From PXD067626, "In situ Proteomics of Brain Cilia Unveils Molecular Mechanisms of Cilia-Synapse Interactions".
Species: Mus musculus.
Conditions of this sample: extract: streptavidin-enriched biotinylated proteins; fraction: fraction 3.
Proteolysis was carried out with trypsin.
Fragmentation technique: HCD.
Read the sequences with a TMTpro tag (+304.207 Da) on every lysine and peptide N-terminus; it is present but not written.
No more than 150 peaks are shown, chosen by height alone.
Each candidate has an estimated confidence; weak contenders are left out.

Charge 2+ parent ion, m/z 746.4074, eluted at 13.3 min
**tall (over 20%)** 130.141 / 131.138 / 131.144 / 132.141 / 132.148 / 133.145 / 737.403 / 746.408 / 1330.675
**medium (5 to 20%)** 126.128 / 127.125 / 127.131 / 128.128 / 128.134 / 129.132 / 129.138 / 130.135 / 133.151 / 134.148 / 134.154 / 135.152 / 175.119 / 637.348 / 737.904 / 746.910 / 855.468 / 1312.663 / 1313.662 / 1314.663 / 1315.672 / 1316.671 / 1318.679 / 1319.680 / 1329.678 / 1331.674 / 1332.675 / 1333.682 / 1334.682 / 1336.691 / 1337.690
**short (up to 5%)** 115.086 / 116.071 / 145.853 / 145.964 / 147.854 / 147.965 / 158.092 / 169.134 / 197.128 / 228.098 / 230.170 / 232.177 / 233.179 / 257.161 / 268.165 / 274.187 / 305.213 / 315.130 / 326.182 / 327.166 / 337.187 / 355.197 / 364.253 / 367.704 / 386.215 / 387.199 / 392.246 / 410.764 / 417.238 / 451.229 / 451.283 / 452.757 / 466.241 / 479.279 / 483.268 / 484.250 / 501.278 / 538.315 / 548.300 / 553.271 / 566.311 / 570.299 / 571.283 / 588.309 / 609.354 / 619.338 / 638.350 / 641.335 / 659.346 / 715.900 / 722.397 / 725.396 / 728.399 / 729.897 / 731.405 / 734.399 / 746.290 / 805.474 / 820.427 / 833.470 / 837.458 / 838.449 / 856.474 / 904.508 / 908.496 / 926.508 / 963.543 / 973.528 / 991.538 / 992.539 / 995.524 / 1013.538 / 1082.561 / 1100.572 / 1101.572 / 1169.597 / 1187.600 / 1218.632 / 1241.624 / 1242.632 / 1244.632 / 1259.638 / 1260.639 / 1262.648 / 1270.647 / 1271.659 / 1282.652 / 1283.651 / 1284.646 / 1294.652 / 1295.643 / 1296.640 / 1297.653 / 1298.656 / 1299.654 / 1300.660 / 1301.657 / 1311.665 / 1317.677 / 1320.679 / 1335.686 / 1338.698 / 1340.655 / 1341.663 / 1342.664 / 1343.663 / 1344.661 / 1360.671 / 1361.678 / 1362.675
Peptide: SSSAPVASP[Oxidation]NVR, possible
Neutral mass: 1490.800 Da
Fragment ions:
746.408 precursor++
737.403 precursor-H2O++
133.145 reporter
130.141 reporter
131.138 reporter
132.141 reporter
132.148 reporter
131.144 reporter
135.152 reporter
746.910 precursor++ isotope
134.148 reporter
134.154 reporter
637.348 b4+
126.128 reporter
128.134 reporter
127.125 reporter
133.151 reporter
175.119 y1+
128.128 reporter
129.132 reporter
855.468 y8+
130.135 reporter
129.138 reporter
127.131 reporter
737.904 precursor-H2O++ isotope
837.458 y8-H2O+
392.246 b1+
566.311 b3+
991.538 b8+
904.508 b7+
833.470 b6+
484.250 y4-NH3+
1082.561 y11-H2O+
274.187 y2+
1100.572 y11+
609.354 a4+
501.278 y4+
1013.538 y10+
483.268 y4-H2O+
926.508 y9+
479.279 b2+
908.496 y9-H2O+
228.098 internal-P[Oxidation]N
305.213 tag ion
1300.660 b11-NH3+
1301.657 b11-NH3+ isotope
355.197 internal-SAPV
995.524 y10-H2O+
169.134 internal-PV-CO
659.346 y6+
268.165 internal-APV
973.528 b8-H2O+
1218.632 b10+
641.335 y6-H2O+
570.299 y5-H2O+
588.309 y5+
805.474 a6+
619.338 b4-H2O+
538.315 a3+
838.449 y8-NH3+
257.161 y2-NH3+
327.166 internal-P[Oxidation]NV
1101.572 y11+ isotope
548.300 b3-H2O+
158.092 y1-NH3+
315.130 internal-SP[Oxidation]N
364.253 a1+
992.539 b8+ isotope
856.474 y8+ isotope
571.283 y5-NH3+
963.543 a8+
638.350 b4+ isotope
734.399 b5+
451.283 a2+
197.128 internal-PV